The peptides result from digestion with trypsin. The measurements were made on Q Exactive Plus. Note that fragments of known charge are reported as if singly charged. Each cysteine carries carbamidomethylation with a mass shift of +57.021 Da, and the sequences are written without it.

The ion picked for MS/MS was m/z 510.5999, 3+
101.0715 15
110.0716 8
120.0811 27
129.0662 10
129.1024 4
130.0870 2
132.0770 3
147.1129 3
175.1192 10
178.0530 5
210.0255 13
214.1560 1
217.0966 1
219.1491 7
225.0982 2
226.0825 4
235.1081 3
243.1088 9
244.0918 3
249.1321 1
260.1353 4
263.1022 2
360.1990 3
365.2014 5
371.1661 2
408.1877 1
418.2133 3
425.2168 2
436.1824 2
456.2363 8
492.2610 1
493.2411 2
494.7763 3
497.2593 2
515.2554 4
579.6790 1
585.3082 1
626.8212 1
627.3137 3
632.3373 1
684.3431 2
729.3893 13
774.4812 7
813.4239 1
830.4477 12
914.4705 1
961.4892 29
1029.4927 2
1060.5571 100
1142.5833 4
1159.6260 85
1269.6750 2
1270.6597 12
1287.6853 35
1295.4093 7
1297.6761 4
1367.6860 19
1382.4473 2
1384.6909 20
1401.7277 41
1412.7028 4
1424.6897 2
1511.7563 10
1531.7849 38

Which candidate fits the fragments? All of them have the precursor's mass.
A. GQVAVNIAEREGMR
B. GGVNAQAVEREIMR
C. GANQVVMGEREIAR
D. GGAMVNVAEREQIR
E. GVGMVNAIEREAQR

Option: C; peptide: GANQVVMGEREIAR.

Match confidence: 99%
Ions assigned: 101.0715 -> a2, 129.0662 -> b2, 175.1192 -> y1, 225.0982 -> b3-H2O, 226.0825 -> b3-NH3, 243.1088 -> b3, 371.1661 -> b4, 813.4239 -> y7-NH3, 830.4477 -> y7, 961.4892 -> y8, 1060.5571 -> y9, 1159.6260 -> y10, 1269.6750 -> y11-H2O, 1270.6597 -> y11-NH3, 1287.6853 -> y11, 1384.6909 -> y12-NH3, 1401.7277 -> y12